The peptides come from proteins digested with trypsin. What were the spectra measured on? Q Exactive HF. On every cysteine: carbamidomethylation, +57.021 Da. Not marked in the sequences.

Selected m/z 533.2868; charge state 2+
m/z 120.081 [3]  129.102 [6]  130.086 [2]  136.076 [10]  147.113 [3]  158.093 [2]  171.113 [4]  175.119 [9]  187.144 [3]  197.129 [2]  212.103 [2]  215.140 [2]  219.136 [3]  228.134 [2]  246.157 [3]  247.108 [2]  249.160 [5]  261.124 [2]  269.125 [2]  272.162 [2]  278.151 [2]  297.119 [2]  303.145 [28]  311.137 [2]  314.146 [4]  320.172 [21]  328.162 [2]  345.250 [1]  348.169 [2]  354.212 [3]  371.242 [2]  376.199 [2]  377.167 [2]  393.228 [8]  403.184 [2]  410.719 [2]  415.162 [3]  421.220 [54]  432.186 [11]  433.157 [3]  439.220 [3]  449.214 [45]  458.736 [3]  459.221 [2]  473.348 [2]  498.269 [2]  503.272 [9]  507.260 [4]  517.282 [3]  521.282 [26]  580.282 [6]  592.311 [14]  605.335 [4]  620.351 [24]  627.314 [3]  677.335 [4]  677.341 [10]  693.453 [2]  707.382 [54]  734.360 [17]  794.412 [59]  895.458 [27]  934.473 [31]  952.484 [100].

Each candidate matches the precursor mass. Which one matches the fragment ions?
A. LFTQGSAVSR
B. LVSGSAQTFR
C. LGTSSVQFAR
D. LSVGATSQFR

Option: C; peptide: LGTSSVQFAR.

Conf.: 0.99
Peak annotations: imm F = 120.081, y1-NH3 = 158.093, b2 = 171.113, y1 = 175.119, internal-VQ = 228.134, y2 = 246.157, b3 = 272.162, y3-NH3 = 376.199, y3 = 393.228, y4-H2O = 503.272, y4 = 521.282, y5 = 620.351, y6 = 707.382, y7 = 794.412, y8 = 895.458, y9-H2O = 934.473, y9 = 952.484